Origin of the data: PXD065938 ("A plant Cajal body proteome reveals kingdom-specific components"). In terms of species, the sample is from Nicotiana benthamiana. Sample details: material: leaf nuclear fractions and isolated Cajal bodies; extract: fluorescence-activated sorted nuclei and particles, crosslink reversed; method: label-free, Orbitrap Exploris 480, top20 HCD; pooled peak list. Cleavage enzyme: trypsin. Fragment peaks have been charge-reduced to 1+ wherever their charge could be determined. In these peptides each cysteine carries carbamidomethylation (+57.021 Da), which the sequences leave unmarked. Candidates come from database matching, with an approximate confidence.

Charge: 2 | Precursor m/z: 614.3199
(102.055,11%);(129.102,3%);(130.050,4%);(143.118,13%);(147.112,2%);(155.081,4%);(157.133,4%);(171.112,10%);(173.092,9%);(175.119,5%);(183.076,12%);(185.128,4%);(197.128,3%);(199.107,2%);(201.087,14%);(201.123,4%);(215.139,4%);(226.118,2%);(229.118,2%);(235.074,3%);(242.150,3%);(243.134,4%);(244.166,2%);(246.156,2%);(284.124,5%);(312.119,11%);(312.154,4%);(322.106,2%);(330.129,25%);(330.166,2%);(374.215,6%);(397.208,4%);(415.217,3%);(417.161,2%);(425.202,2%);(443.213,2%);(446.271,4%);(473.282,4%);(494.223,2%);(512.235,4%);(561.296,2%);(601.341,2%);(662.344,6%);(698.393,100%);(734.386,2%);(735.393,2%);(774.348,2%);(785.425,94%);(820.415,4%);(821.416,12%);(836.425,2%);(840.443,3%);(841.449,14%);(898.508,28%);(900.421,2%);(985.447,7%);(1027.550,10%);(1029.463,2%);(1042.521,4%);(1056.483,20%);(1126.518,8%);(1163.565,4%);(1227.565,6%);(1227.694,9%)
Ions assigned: y1 = 175.12, y2 = 246.16, y3 = 374.22, y4 = 473.28, y5 = 601.34, y6 = 698.39, y7 = 785.43, y8 = 898.51, y9 = 1027.55, b2 = 201.09, b3 = 330.13, b4 = 443.21, b2-H2O = 183.08, b3-H2O = 312.12, b4-H2O = 425.20, b5-H2O = 512.24, a1 = 102.06, a2 = 173.09, a4 = 415.22, internal IS = 201.12, internal EI-CO = 215.14, internal PQ = 226.12, internal EI = 243.13, internal EIS-H2O = 312.15, internal EIS = 330.17
Rank 1: EAEISPQVQAR
Est. probability: 99%
PTMs: none
Formula: C51H86N16O19
Calculated monoisotopic mass: 1226.6255 Da
Precursor mass error: -0.2 ppm
Intensity explained: 66%
Bonds covered: 9 of 10
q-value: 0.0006
Neutral mass: 1226.625 Da